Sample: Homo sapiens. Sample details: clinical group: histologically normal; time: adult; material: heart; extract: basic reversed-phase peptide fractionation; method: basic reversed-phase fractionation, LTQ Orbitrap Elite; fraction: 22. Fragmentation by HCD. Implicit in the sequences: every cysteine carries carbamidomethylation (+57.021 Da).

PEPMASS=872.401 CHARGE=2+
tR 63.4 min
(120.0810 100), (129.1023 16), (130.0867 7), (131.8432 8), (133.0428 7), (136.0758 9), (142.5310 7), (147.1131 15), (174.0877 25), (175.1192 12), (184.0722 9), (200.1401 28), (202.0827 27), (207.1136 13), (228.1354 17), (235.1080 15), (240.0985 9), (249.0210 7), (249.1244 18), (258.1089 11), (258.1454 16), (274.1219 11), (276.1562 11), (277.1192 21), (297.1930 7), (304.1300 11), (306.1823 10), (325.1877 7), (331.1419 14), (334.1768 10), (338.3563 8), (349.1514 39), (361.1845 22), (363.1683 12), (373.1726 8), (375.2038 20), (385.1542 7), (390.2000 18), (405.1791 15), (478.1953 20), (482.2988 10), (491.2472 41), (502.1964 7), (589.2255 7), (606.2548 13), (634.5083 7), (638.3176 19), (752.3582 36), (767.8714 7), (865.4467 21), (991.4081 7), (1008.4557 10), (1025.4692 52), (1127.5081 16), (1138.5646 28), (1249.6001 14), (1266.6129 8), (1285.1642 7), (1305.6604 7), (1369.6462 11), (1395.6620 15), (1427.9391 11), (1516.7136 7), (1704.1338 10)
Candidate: NSFEQLCINFTNEK (confidence 99%)
Modified residues: only the fixed ones
Theoretical neutral mass: 1742.7934 Da
Neutral mass: 1742.787 Da
Residues the ladder does not order: N1-S2
Marked peaks: 120.0810 imm(F); 1025.4692 y8; 491.2472 y4; 349.1514 b3; 752.3582 y6; 1138.5646 y9; 200.1401 int IN-CO; 202.0827 b2; 174.0877 a2; 277.1192 int FE; 865.4467 y7; 478.1953 b4; 375.2038 int INF; 638.3176 y5; 249.1244 int FT; 390.2000 y3; 228.1354 int IN; 258.1454 y2-H2O; 129.1023 y1-H2O; 405.1791 int FEQ; 235.1080 int SF; 147.1131 y1; 1395.6620 y11; 1249.6001 y10-NH3; 331.1419 b3-H2O; 207.1136 int SF-CO; 606.2548 b5; 363.1683 int NFT; 258.1089 int EQ; 276.1562 y2; 274.1219 int LC; 1008.4557 y8-NH3; 184.0722 b2-H2O; 240.0985 int EQ-H2O; 373.1726 y3-NH3; 1266.6129 y10; 130.0867 y1-NH3; 133.0428 imm(C(cam)); 589.2255 b5-NH3